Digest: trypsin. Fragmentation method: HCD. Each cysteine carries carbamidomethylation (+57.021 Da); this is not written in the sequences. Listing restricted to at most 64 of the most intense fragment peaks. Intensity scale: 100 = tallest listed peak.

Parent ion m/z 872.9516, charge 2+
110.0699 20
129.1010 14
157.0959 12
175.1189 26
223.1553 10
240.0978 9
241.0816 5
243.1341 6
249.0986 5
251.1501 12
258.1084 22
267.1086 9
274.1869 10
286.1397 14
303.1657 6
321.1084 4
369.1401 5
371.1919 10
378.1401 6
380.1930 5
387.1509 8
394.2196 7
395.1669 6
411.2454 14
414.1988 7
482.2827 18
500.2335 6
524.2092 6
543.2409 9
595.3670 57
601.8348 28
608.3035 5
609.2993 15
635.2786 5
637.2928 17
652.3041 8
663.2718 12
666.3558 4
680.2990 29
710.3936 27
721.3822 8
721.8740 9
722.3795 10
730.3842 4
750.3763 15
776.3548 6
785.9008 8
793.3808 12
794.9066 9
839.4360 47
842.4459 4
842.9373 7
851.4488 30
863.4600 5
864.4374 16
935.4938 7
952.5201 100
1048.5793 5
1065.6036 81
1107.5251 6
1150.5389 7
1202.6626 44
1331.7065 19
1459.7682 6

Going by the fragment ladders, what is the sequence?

From precursor m/z 872.9516 and charge 2+, the neutral mass comes to 1743.889 Da.

Reading from the C-terminal end, the y series starts at water plus a proton (19.018):
y1 175.1189: +156.1011 = R
y2 274.1869: +99.0680 = V
y3 411.2454: +137.0585 = H
y4 482.2827: +71.0373 = A
y5 595.3670: +113.0843 = L/I
y6 710.3936: +115.0266 = D
y7 839.4360: +129.0424 = E
y8 952.5201: +113.0841 = L/I
y9 1065.6036: +113.0835 = L/I
y10 1202.6626: +137.0590 = H
y11 1331.7065: +129.0439 = E
y12 1459.7682: +128.0617 = Q
From the final y ion to the whole peptide (MH+): 285.13 = perhaps E + R (order unknown)

The b series goes from the N-terminus, and its starting value is a proton (1.007):
b? 157.0959: +156.0886 = perhaps R, or G + V (order unknown)
b? 286.1397: +129.0438 = E
b? 414.1988: +128.0591 = Q
b? 543.2409: +129.0421 = E
b? 680.2990: +137.0581 = H
b? 793.3808: +113.0818 = L/I
b? 1150.5389: +357.1581 = a gap of unknown composition

Combined: (156.0886 Da)EQEHLLEDLAHVR. These steps give only the mass of each gap. I and L are not distinguished.

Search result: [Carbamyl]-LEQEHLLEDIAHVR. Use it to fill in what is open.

[Carbamyl]-L weighs 156.090, for the gap of 156.0886.
Peptide mass: 1743.890 Da (calculated).

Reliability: very high, 99%
Explained peaks:
110.07	H immonium
129.10	a1
157.10	b1
175.12	y1
223.16	internal HL-CO
240.10	internal EQ-H2O
243.13	internal LE
249.10	internal EH-H2O
251.15	internal HL
258.11	internal EQ
267.11	internal EH
274.19	y2
286.14	b2
369.14	internal EQE-H2O
380.19	internal EHL
387.15	internal EQE
394.22	y3-NH3
395.17	internal QEH
411.25	y3
414.20	b3
482.28	y4
524.21	internal EQEH
543.24	b4
595.37	y5
601.83	y10 2+
652.30	a5
663.27	b5-NH3
666.36	y11 2+
680.30	b5
710.39	y6
721.38	y12-H2O 2+
721.87	y12-NH3 2+
722.38	y12-NH3 2+ 13C
730.38	y12 2+
776.35	b6-NH3
785.90	b13 2+
793.38	b6
794.91	y13 2+
839.44	y7
864.44	p-NH3 2+
935.49	y8-NH3
952.52	y8
1048.58	y9-NH3
1065.60	y9
1150.54	b9
1202.66	y10
1331.71	y11
1459.77	y12